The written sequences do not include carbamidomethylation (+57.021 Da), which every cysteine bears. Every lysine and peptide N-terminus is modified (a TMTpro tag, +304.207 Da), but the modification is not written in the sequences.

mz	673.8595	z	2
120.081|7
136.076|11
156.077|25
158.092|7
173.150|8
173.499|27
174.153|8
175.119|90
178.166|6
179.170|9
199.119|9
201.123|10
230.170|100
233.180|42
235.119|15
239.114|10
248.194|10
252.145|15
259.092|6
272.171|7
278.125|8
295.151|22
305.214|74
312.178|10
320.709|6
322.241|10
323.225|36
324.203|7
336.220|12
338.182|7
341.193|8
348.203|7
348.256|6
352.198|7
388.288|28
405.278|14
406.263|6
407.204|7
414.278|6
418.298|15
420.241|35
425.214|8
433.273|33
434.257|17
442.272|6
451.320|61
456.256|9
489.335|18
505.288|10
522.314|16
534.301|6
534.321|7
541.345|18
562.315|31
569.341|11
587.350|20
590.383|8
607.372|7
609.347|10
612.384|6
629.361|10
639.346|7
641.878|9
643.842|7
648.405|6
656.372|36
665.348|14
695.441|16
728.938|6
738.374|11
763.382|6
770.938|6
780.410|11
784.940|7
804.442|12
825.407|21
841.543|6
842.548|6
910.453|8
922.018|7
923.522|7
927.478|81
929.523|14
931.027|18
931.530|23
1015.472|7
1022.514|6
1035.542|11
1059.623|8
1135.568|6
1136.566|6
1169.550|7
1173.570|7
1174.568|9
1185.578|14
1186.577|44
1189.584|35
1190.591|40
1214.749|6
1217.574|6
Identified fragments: 175.119 -> y1 +R, 312.178 -> y2 +H, 522.314 -> y4 +PL, 609.347 -> y5 +S, 780.410 -> y7 +GN, 927.478 -> y8 +F, 420.241 -> b1 +D, 738.374 -> b4 +FGN, 825.407 -> b5 +S, 1035.542 -> b7 +PL, 158.092 -> y1-NH3, 295.151 -> y2-NH3, 505.288 -> y4-NH3, 763.382 -> y7-NH3, 910.453 -> y8-NH3, 665.348 -> prec-NH3^2, 348.203 -> internal PLH, 120.081 -> imm. F, 305.214 -> whole tag
Best candidate: DFGNSPLHR (0.98)
Modified residues: only the fixed ones
Monoisotopic mass: 1345.7063 Da
Mass error: -1.4 ppm
Share of listed intensity explained: 28%
Cleavages seen: 6 of 8
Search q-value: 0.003
Organism: Rattus norvegicus
Precursor neutral mass: 1345.704 Da
Stretches of unproven order: G3-N4, P6-L7

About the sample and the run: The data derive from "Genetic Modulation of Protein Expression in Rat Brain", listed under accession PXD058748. Organism of origin: Rattus norvegicus. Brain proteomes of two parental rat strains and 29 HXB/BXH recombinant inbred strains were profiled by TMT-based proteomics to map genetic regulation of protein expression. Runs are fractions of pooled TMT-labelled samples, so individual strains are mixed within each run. Sample details: material: whole brain. The protease used was trypsin. Instrument and fragmentation method: Orbitrap Fusion, HCD.